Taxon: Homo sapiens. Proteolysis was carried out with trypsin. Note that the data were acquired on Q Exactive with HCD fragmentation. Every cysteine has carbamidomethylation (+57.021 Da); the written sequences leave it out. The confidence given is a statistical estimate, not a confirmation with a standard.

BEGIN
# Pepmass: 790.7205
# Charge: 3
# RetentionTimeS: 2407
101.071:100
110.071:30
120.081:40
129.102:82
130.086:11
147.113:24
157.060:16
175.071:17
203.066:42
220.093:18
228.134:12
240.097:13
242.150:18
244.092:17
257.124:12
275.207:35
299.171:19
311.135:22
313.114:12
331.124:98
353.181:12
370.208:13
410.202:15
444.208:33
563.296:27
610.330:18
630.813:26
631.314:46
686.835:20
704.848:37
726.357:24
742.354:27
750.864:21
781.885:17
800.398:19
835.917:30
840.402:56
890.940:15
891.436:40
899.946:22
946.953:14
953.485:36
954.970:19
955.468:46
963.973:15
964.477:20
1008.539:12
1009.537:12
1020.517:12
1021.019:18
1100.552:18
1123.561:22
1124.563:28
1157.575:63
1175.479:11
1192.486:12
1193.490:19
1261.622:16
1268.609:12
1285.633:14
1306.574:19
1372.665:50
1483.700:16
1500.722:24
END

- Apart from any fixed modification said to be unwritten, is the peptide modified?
  No modifications to list.

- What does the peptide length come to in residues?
  20 residues long.

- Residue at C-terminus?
  Lysine, K.

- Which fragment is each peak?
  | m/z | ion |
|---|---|
| 101.07 | imm(Q) |
| 120.08 | imm(F) |
| 129.10 | y1-H2O |
| 130.09 | y1-NH3 |
| 147.11 | y1 |
| 175.07 | a2 |
| 203.07 | b2 |
| 228.13 | VQ internal |
| 242.15 | QL internal |
| 244.09 | DQ internal |
| 257.12 | QQ internal |
| 275.21 | y2 |
| 299.17 | QAV internal |
| 313.11 | b3-H2O |
| 331.12 | b3 |
| 370.21 | QLQ internal |
| 444.21 | b4 |
| 563.30 | y4 |
| 686.84 | y11^2+ |
| 726.36 | y5 |
| 742.35 | y12-NH3^2+ |
| 750.86 | y12^2+ |
| 800.40 | y13^2+ |
| 835.92 | y14^2+ |
| 840.40 | y6 |
| 890.94 | y15-H2O^2+ |
| 891.44 | y15-NH3^2+ |
| 899.95 | y15^2+ |
| 953.49 | y7 |
| 954.97 | y16-H2O^2+ |
| 955.47 | y16-NH3^2+ |
| 963.97 | y16^2+ |
| 964.48 | y16^2+ M+1 |
| 1020.52 | y17^2+ |
| 1021.02 | y17^2+ M+1 |
| 1100.55 | y8 |
| 1157.58 | y9 |
| 1268.61 | y10-NH3 |
| 1285.63 | y10 |
| 1372.67 | y11 |
| 1483.70 | y12-NH3 |
| 1500.72 | y12 |

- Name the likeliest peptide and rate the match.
  SDQLQQAVQSQGFINYCQKK [99%]

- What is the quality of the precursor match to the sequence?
  The computed m/z is 790.7217; the error is therefore -1.6 ppm.

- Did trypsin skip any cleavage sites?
  Yes, 1: after K19.